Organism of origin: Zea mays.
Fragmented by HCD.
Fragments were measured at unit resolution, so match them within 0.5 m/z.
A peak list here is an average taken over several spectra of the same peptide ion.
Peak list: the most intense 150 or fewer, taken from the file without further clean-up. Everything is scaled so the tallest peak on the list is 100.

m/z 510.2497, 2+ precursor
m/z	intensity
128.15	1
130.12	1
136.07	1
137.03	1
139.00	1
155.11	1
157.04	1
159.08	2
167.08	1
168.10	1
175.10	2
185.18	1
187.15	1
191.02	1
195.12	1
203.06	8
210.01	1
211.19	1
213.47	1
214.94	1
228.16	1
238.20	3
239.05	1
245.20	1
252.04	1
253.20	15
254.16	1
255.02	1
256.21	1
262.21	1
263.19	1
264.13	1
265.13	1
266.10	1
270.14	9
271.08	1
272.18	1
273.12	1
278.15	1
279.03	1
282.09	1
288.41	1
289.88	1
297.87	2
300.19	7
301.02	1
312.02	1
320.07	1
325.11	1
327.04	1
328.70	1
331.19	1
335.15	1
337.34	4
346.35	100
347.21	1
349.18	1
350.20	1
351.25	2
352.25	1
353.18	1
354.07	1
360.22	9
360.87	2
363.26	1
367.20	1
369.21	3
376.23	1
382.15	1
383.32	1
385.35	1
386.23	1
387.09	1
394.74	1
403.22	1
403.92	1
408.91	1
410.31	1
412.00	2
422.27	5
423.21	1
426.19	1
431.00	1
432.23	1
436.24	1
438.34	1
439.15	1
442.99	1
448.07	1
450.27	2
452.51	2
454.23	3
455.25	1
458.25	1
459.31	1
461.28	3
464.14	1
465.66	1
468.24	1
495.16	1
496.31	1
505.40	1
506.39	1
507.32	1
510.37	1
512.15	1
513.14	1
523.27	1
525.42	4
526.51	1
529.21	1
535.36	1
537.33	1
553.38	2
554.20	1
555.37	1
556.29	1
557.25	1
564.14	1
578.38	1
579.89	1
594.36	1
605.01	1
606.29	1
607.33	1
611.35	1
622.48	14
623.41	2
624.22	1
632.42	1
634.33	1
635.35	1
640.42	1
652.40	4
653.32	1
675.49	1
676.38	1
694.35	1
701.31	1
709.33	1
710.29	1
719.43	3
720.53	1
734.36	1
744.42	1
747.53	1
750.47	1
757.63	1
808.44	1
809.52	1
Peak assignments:
y(2) 203.06
b(2)-NH3 253.20
b(2) 270.14
y(3) 300.19
b(7)-H3PO4++ 360.22
y(4)-H3PO4 369.21
b(4) 454.23
b(4) iso1 455.25
a(5) 525.42
b(5) 553.38
b(5) iso1 554.20
b(6)-H3PO4 622.48
b(6)-H3PO4 iso1 623.41
y(7)-H3PO4 652.40
y(7)-H3PO4 iso1 653.32
b(7)-H3PO4 719.43
b(7)-H3PO4 iso1 720.53
Sequence: IRPSVS[Phospho]PPS (firm, 99%)
PTMs: phosphorylation on S6
Molecular formula: C41H71N12O16P
Monoisotopic mass: 1018.4849 Da
Intensity explained: 30%